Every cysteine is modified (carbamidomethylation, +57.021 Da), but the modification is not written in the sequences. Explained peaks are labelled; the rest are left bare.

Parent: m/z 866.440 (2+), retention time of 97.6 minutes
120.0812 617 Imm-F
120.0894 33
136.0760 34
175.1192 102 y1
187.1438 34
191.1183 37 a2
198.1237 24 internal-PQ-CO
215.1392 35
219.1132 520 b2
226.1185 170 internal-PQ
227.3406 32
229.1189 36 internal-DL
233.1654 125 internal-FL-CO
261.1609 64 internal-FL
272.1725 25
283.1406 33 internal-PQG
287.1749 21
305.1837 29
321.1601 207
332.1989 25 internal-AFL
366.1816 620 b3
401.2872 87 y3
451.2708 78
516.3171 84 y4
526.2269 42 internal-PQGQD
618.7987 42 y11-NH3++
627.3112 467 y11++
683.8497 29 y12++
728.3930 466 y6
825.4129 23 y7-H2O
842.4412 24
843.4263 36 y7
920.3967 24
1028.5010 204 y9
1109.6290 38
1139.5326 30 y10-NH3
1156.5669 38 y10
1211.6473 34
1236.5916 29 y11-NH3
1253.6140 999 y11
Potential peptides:
- FAFLPQGQDPDDLIR (99%)
Mods: none; Monoisotopic mass: 1730.8628 Da; Matched intensity: 88%; Bonds covered: 10 of 14; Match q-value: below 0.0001; From protein: DNA primase (dnaG, A1B9E5); Organism: Paracoccus denitrificans; Neutral mass: 1730.865 Da; Stretches of unproven order: F1-A2, G7-Q8, P10-D11

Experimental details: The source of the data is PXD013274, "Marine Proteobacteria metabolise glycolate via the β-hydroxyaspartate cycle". In terms of species, the sample is from Paracoccus denitrificans PD1222. Experimental condition: strain: PD1222; material: cells; time: mid-exponential phase; extract: SDS lysate, tryptic peptides (SP3). Cleaved with trypsin. The data come from Q Exactive.